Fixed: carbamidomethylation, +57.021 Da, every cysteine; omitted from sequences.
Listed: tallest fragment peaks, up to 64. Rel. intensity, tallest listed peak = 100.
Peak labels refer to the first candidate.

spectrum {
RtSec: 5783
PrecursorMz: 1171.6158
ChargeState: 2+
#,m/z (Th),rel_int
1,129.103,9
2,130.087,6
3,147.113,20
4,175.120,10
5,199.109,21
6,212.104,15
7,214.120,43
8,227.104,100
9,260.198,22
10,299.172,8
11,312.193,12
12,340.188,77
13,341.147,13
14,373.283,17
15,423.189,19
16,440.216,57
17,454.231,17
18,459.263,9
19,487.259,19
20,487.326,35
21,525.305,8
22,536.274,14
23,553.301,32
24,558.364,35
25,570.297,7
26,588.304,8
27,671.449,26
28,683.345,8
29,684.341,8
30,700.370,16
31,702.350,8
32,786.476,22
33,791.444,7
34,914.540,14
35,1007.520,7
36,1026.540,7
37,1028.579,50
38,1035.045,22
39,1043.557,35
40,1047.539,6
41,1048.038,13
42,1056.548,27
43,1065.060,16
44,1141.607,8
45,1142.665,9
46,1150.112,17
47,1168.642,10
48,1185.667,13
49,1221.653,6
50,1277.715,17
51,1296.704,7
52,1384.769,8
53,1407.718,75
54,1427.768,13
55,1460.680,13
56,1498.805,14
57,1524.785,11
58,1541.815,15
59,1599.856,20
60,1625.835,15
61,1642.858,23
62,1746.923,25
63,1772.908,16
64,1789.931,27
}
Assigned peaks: 147.11 (y1 +K), 260.20 (y2 +I), 373.28 (y3 +L), 487.33 (y4 +N), 558.36 (y5 +A), 671.45 (y6 +L), 786.48 (y7 +D), 914.54 (y8 +Q), 1028.58 (y9 +N), 1185.67 (y10 +R(cit)), 1427.77 (y12 +NQ), 1541.82 (y13 +N), 1642.86 (y14 +T), 1789.93 (y15 +F), 1065.06 (y18^2 +PEI), 214.12 (b2 +VN), 440.22 (b4 +PE), 553.30 (b5 +I), 700.37 (b6 +F), 129.10 (y1-H2O), 130.09 (y1-NH3), 1168.64 (y10-NH3), 1296.70 (y11-NH3), 1524.79 (y13-NH3), 1625.84 (y14-NH3), 1772.91 (y15-NH3), 1007.52 (y17-H2O^2), 1056.55 (y18-NH3^2), 423.19 (b4-NH3), 536.27 (b5-NH3), 683.35 (b6-NH3), 525.31 (a5), 199.11 (internal PE-CO), 212.10 (internal NP), 227.10 (internal PE), 299.17 (internal LAN), 340.19 (internal PEI), 341.15 (internal NPE), 454.23 (internal NPEI), 487.26 (internal PEIF), 588.30 (internal PEIFT), 702.35 (internal PEIFTN)
Suggested sequence: VNPEIFTNNQR(cit)NQDLANLIK
Estimated confidence: probable
Competing matches: n/a
Molecular formula: C101H164N30O34
Theoretical neutral mass: 2341.2026 Da
Bond coverage: 16 of 19
Protein: Sciellin (SCEL, O95171)
Residues whose order the peaks leave open: V1-N2, P3-E4, N9-Q10

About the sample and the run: Material from Homo sapiens was analysed. Conditions of this sample: material: saliva; clinical group: healthy. Protease: trypsin. Fragmentation | HCD.